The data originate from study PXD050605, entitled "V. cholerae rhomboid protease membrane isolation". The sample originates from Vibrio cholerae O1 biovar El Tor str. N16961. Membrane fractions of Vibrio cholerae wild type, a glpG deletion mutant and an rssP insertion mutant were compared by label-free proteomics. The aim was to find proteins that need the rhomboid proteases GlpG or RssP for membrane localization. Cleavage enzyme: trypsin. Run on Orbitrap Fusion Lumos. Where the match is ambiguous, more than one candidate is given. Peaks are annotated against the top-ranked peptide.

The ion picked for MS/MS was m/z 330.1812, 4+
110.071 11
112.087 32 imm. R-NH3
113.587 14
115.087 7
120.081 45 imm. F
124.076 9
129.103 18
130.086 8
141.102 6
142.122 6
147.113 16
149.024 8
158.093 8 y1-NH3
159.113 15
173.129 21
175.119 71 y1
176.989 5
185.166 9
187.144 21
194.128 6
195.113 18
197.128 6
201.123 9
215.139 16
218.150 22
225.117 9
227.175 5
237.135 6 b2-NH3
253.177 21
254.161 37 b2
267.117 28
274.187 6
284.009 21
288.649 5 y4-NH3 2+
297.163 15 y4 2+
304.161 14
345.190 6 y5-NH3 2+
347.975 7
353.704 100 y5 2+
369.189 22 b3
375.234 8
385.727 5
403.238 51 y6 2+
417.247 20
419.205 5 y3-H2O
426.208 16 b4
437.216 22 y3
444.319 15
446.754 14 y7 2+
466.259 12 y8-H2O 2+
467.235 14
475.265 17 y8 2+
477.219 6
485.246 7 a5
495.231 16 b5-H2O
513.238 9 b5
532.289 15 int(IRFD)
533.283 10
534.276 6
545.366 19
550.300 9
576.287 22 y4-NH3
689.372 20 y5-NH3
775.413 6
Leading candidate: RPDGSVIRFDR
Confidence: 99%
Molecular formula: C56H92N20O17 | Calculated monoisotopic mass: 1316.6949 Da | Precursor mass error: +0.6 ppm | Intensity explained: 55% | Backbone bonds with an ion: 8 of 10 | Organism: Vibrio cholerae | Residues whose order the peaks leave open: R1-P2, F9-D10